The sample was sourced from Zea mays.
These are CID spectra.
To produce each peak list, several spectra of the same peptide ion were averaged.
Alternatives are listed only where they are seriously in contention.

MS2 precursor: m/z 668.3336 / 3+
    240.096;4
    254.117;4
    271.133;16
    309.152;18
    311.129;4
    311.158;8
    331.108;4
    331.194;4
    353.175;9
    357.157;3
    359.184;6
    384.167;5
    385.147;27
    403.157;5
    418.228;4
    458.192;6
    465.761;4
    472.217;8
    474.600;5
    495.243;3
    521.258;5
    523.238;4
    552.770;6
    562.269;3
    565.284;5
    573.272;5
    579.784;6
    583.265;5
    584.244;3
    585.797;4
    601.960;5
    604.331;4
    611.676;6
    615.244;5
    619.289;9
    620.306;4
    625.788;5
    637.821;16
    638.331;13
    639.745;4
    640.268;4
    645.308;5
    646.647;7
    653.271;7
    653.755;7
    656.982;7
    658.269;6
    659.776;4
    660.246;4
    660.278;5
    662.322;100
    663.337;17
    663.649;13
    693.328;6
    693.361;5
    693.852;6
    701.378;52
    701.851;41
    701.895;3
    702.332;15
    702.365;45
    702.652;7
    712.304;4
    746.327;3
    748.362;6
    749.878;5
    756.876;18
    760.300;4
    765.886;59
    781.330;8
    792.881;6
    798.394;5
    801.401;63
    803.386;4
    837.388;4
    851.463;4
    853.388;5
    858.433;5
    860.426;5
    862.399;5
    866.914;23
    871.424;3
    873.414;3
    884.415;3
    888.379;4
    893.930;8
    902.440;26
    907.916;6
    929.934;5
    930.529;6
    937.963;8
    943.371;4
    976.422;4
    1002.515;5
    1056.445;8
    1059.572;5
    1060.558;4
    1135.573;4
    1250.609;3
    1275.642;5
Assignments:
- 331.194: y(3)
- 418.228: y(4)
- 604.331: y(6)
- 701.378: y(7)
- 930.529: y(9)
- 465.761: y(9)^2+
- 1059.572: y(10)
- 637.821: y(12)^2+
- 701.851: y(13)^2+
- 765.886: y(14)^2+
- 801.401: y(15)^2+
- 866.914: y(16)^2+
- 902.440: y(17)^2+
- 601.960: y(17)^3+
- 937.963: y(18)^2+
- 271.133: b(3)
- 749.878: b(14)^2+
- 521.258: y(10)-H2O^2+
- 585.797: y(11)-NH3^2+
- 693.361: y(13)-NH3^2+
- 756.876: y(14)-H2O^2+
- 792.881: y(15)-NH3^2+
- 858.433: y(16)-NH3^2+
- 893.930: y(17)-NH3^2+
- 254.117: b(3)-NH3
- 384.167: b(4)-H2O
- 385.147: b(4)-NH3
- 583.265: b(6)-H2O
- 584.244: b(6)-NH3
- 712.304: b(7)-NH3
- 1056.445: b(10)-NH3
- 871.424: b(17)-H2O^2+
- 662.322: p-H2O^3+
- 359.184: int. ETK
- 472.217: int. QQSQ
- 638.331: y(12)^2+ 13C
- 693.852: y(13)-NH3^2+ 13C
- 702.365: y(13)^2+ 13C
- 1060.558: y(10) 13C
Assignment: QAAMAQQSQETKPVSSSPK - 99%
PTMs: none; Elemental formula: C82H139N25O31S; Matched intensity: 65%; Residues the ladder does not order: S8-Q9, T11-K12, S17-K19